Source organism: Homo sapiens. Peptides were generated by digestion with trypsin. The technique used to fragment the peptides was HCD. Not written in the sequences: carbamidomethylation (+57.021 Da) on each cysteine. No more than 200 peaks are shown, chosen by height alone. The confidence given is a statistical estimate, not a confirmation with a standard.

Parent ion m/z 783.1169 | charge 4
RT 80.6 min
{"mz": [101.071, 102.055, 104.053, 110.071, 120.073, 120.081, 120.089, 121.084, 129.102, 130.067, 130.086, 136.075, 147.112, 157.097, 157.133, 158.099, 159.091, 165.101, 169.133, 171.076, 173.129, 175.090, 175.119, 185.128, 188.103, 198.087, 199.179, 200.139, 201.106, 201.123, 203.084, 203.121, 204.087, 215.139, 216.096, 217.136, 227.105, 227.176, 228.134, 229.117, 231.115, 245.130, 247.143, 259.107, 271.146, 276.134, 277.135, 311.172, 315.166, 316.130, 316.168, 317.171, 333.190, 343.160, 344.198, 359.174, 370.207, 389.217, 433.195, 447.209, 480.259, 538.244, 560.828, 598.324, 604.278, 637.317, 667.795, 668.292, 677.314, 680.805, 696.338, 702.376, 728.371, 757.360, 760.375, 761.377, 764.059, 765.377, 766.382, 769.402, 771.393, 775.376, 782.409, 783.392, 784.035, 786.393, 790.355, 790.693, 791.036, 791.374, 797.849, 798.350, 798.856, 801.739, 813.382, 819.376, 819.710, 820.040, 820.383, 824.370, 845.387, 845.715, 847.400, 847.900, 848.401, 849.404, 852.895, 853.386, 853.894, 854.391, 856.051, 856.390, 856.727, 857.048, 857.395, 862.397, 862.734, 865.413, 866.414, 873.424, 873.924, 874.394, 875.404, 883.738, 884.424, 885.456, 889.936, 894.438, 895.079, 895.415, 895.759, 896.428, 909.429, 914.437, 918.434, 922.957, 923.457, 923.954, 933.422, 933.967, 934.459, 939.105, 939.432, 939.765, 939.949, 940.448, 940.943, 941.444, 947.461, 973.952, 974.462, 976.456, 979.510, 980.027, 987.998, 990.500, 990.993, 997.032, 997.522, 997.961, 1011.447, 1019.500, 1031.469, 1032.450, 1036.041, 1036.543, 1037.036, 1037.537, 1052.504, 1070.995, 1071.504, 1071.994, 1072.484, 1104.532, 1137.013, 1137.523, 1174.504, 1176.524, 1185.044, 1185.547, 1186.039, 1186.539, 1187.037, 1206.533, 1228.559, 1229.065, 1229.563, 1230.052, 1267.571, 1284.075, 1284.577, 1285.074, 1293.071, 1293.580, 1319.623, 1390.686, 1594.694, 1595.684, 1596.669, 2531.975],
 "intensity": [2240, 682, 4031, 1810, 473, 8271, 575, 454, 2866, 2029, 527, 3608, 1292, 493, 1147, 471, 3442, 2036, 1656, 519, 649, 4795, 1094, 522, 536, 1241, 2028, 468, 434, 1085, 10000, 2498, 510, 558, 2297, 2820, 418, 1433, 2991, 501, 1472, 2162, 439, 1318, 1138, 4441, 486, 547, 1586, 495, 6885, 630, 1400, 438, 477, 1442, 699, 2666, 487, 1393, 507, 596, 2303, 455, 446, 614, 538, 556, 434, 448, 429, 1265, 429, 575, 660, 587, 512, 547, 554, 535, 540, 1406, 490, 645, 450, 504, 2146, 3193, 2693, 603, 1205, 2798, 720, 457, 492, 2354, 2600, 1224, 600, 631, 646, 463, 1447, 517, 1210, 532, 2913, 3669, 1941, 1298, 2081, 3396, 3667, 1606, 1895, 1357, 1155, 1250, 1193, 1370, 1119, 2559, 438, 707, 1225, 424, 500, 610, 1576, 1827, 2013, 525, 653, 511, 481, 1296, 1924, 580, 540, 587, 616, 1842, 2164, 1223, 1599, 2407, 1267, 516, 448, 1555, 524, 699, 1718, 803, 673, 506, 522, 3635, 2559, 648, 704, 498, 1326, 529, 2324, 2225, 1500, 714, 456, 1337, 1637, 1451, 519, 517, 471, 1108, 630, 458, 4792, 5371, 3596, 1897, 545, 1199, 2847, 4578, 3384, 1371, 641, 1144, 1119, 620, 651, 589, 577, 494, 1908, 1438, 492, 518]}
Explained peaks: 147.112 (y1) | 333.190 (y2) | 480.259 (y3) | 874.394 (y6) | 1011.447 (y7) | 1174.504 (y8) | 680.805 (y9++) | 1594.694 (y11) | 797.849 (y11++) | 847.400 (y12++) | 939.949 (y14++) | 1070.995 (y16++) | 1185.044 (y18++) | 790.355 (y18+++) | 1228.559 (y19++) | 819.376 (y19+++) | 895.079 (y21+++) | 976.456 (y23+++) | 203.084 (b2) | 316.168 (b3) | 447.209 (b4) | 129.102 (y1-H2O) | 130.086 (y1-NH3) | 1176.524 (y18-NH3++) | 1284.075 (y20-NH3++) | 175.090 (a2) | 157.133 (internal AI-CO) | 185.128 (internal AI) | 188.103 (internal QS-CO) | 198.087 (internal QS-H2O) | 200.139 (internal VQ-CO) | 203.121 (internal MV-CO) | 216.096 (internal QS) | 217.136 (internal IM-CO) | 228.134 (internal VQ) | 231.115 (internal MV) | 245.130 (internal IM) | 315.166 (internal VQS) | 316.130 (internal SPM) | 344.198 (internal IMV) | 359.174 (internal MVQ) | 101.071 (imm Q) | 104.053 (imm M) | 110.071 (imm H) | 120.081 (imm F) | 136.075 (imm Y) | 159.091 (imm W) | 121.084 (imm F M+1) | 204.087 (b2 M+1) | 317.171 (b3 M+1) | 790.693 (y18+++ M+1) | 819.710 (y19+++ M+1) | 820.040 (y19+++ M+2) | 847.900 (y12++ M+1) | 875.404 (y6 M+1) | 895.415 (y21+++ M+1) | 940.448 (y14++ M+1) | 940.943 (y14++ M+2) | 941.444 (y14++ M+3) | 1071.504 (y16++ M+1) | 1185.547 (y18++ M+1) | 1186.039 (y18++ M+2) | 1186.539 (y18++ M+3) | 1229.065 (y19++ M+1) | 1229.563 (y19++ M+2) | 1284.577 (y20-NH3++ M+1) | 1285.074 (y20-NH3++ M+2) | 1595.684 (y11 M+1)
Proposed sequence: MAIMVQSPMFDGKVPHWYHFSCFWK - 99%
PTMs: only the fixed ones
Error: +2.0 ppm
Share of listed intensity explained: 50%
Species: Homo sapiens
Observed mass: 3128.438 Da
Residues the ladder does not order: M1-A2, V5-Q6, P8-M9, F10-D11, G12-K13, P15-H16, F20-C22